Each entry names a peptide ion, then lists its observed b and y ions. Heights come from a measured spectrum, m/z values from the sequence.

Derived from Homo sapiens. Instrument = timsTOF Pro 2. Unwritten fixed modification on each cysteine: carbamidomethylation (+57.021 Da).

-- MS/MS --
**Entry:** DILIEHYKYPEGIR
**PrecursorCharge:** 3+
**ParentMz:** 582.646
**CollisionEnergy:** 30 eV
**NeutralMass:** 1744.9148
• 229.118, 35 b_2
• 345.224, 93 y_3
• 361.198, 78 b_6++
• 474.267, 40 y_4
• 571.320, 74 y_5
• 581.804, 40 y_9++
• 588.308, 26 b_9++
• 646.325, 57 y_10++
• 702.867, 52 y_11++
• 721.388, 12 b_6
• 734.383, 100 y_6
• 759.409, 55 y_12++
• 862.478, 65 y_7
• 1025.542, 65 y_8

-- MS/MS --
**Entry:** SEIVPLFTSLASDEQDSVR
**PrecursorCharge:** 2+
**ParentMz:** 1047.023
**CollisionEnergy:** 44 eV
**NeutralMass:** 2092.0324
• 330.166, 100 b_3
• 361.219, 59 y_3
• 429.234, 30 b_4
• 476.246, 38 y_4
• 604.305, 10 y_5
• 639.371, 26 b_6
• 733.348, 13 y_6
• 786.440, 26 b_7
• 848.374, 73 y_7
• 887.487, 30 b_8
• 935.406, 10 y_8
• 974.519, 24 b_9
• 1006.444, 60 y_9
• 1087.603, 10 b_10
• 1119.528, 47 y_10
• 1158.641, 41 b_11
• 1206.560, 11 y_11
• 1245.672, 10 b_12
• 1307.607, 16 y_12
• 1454.676, 37 y_13
• 1567.760, 34 y_14
• 1617.801, 10 b_15
• 1664.813, 10 y_15

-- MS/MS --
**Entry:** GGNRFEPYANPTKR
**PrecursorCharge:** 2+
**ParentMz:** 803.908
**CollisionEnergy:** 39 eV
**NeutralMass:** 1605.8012
• 385.194, 20 b_4
• 615.357, 20 y_5
• 661.305, 65 b_6
• 686.394, 49 y_6
• 849.458, 100 y_7
• 946.510, 18 y_8
• 992.458, 40 b_9
• 1075.553, 40 y_9
• 1106.501, 20 b_10
• 1222.621, 53 y_10
• 1432.697, 18 b_13

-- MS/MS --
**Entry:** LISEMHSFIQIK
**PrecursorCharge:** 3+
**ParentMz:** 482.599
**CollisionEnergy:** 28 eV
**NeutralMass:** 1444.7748
• 260.197, 14 y_2
• 388.255, 61 y_3
• 436.753, 45 y_7++
• 501.340, 13 y_4
• 566.795, 45 y_9++
• 574.291, 100 b_5
• 610.311, 64 y_10++
• 735.440, 93 y_6
• 872.499, 47 y_7
• 945.450, 88 b_8
• 1003.539, 29 y_8

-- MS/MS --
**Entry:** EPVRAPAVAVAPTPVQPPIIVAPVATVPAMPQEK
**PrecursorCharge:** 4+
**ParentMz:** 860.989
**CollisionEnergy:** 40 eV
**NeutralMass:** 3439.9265
• 326.171, 23 b_3
• 400.702, 57 y_7++
• 404.214, 24 y_3
• 446.256, 42 b_9++
• 482.272, 23 b_4
• 495.790, 32 b_10++
• 501.267, 26 y_4
• 531.309, 41 b_11++
• 553.309, 13 b_5
• 630.359, 65 b_13++
• 632.307, 26 y_5
• 634.339, 55 y_12++
• 703.344, 25 y_6
• 728.420, 36 b_15++
• 800.397, 78 y_7
• 820.468, 27 b_8
• 891.505, 80 b_9
• 899.466, 80 y_8
• 990.573, 51 b_10
• 993.558, 58 y_19++
• 1000.513, 23 y_9
• 1061.610, 26 b_11
• 1071.550, 100 y_10
• 1142.143, 29 y_22++
• 1170.619, 12 y_11
• 1185.699, 34 b_24++
• 1259.711, 13 b_13
• 1267.672, 80 y_12
• 1338.709, 11 y_13
• 1455.832, 24 b_15
• 1583.890, 12 b_16

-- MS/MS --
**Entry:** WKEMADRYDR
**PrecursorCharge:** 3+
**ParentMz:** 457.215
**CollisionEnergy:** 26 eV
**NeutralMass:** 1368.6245
• 290.146, 45 y_2
• 305.159, 30 y_4++
• 315.182, 33 b_2
• 398.191, 34 y_6++
• 444.224, 30 b_3
• 453.209, 12 y_3
• 463.711, 100 y_7++
• 528.232, 48 y_8++
• 575.265, 10 b_4
• 592.280, 93 y_9++
• 598.264, 20 b_9++
• 609.310, 23 y_4
• 795.374, 17 y_6
• 1055.458, 30 y_8

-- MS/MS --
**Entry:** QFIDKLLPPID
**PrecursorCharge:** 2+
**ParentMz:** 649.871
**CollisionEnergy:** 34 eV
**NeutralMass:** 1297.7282
• 344.182, 38 y_3
• 389.218, 16 b_3
• 441.234, 100 y_4
• 504.245, 17 b_4
• 554.318, 17 y_5
• 745.424, 23 b_6
• 795.497, 14 y_7
• 858.508, 18 b_7
• 910.524, 6 y_8
• 1023.608, 15 y_9

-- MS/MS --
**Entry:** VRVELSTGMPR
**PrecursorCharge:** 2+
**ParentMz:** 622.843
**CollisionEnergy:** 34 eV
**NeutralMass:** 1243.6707
• 256.177, 35 b_2
• 272.172, 55 y_2
• 355.245, 29 b_3
• 403.212, 47 y_3
• 460.234, 99 y_4
• 484.288, 66 b_4
• 561.281, 99 y_5
• 597.372, 70 b_5
• 648.313, 70 y_6
• 684.404, 26 b_6
• 761.397, 66 y_7
• 785.452, 55 b_7
• 842.473, 55 b_8
• 890.440, 59 y_8
• 973.514, 87 b_9
• 989.508, 100 y_9
• 1070.566, 57 b_10

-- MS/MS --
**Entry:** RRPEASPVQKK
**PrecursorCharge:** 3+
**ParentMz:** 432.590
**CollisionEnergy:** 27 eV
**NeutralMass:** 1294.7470
• 300.197, 100 y_5++
• 305.675, 27 b_5++
• 349.191, 71 b_6++
• 397.717, 31 b_7++
• 447.251, 30 b_8++
• 511.281, 97 b_9++
• 575.328, 51 b_10++
• 599.388, 42 y_5
• 610.342, 24 b_5
• 686.420, 67 y_6
• 794.427, 66 b_7
• 893.495, 22 b_8

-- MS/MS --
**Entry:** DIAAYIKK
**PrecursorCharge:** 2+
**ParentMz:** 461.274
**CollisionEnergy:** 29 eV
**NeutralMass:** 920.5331
• 229.118, 19 b_2
• 275.208, 43 y_2
• 300.155, 26 b_3
• 388.292, 22 y_3
• 534.256, 23 b_5
• 551.355, 45 y_4
• 622.392, 63 y_5
• 693.429, 100 y_6

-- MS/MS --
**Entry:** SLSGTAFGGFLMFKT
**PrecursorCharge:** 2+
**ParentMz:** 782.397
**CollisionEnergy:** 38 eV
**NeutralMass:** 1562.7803
• 248.160, 28 y_2
• 288.155, 62 b_3
• 345.177, 100 b_4
• 395.229, 59 y_3
• 517.262, 49 b_6
• 526.269, 68 y_4
• 639.353, 31 y_5
• 664.330, 77 b_7
• 778.373, 34 b_9
• 786.422, 35 y_6
• 843.443, 100 y_7
• 900.465, 94 y_8
• 1047.533, 70 y_9
• 1118.570, 30 y_10
• 1219.618, 63 y_11
• 1276.639, 15 y_12
• 1363.672, 17 y_13

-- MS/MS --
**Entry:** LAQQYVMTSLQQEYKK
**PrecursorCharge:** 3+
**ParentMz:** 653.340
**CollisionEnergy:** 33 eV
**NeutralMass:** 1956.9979
• 438.271, 31 y_3
• 441.246, 54 b_4
• 468.761, 67 y_7++
• 512.277, 43 y_8++
• 562.801, 70 y_9++
• 567.314, 27 y_4
• 604.309, 57 b_5
• 628.321, 52 y_10++
• 677.855, 12 y_11++
• 695.372, 77 y_5
• 759.387, 100 y_12++
• 823.416, 24 y_13++
• 823.431, 71 y_6
• 887.446, 40 y_14++
• 936.515, 27 y_7
• 1022.498, 27 b_9
• 1023.547, 70 y_8
• 1124.595, 69 y_9
• 1255.635, 63 y_10
• 1354.703, 23 y_11